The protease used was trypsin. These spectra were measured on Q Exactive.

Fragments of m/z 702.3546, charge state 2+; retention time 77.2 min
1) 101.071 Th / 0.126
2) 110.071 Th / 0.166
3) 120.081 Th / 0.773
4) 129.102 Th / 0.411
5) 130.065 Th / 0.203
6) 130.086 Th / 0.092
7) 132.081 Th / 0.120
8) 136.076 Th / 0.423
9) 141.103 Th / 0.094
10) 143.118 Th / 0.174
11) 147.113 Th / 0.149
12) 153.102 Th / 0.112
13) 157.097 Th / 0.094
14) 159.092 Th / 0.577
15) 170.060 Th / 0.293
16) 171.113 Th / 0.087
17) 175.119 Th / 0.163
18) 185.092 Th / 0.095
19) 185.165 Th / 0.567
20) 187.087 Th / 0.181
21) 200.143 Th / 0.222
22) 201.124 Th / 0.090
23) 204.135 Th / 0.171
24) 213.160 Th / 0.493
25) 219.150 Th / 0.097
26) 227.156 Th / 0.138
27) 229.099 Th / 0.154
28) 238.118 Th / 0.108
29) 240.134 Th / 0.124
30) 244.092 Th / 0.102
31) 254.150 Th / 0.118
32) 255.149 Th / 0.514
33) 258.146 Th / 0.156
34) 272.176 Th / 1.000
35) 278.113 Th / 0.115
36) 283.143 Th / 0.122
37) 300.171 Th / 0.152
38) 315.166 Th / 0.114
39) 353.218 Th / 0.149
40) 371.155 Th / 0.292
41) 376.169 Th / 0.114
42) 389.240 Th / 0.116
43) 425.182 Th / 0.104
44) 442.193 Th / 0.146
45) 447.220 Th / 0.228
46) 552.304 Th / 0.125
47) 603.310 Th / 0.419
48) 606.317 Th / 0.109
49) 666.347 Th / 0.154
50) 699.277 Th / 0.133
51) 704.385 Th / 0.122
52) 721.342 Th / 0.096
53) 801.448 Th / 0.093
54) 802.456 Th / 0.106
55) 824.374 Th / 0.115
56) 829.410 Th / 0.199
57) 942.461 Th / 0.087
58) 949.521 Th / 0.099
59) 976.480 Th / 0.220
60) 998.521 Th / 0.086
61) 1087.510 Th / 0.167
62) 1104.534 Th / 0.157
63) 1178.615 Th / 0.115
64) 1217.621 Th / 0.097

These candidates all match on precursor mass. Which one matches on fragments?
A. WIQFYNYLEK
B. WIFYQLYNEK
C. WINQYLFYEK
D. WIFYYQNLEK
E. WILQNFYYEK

Pick A, WIQFYNYLEK. Matches among the b and y ions: 9 for A, 5 for B, 4 for C, 5 for D and 4 for E.

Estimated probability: 99%
Ions assigned: 272.176 is a2 | 120.081 is immonium F | 159.092 is immonium W | 136.076 is immonium Y | 129.102 is y1-H2O | 976.480 is y7 | 829.410 is y6 | 1087.510 is y8-NH3 | 1104.534 is y8 | 258.146 is y2-H2O | 666.347 is y5 | 300.171 is b2 | 147.113 is y1 | 101.071 is immonium Q | 552.304 is y4 | 389.240 is y3 | 425.182 is internal-FYN | 1217.621 is y9 | 721.342 is b5-NH3 | 130.086 is y1-NH3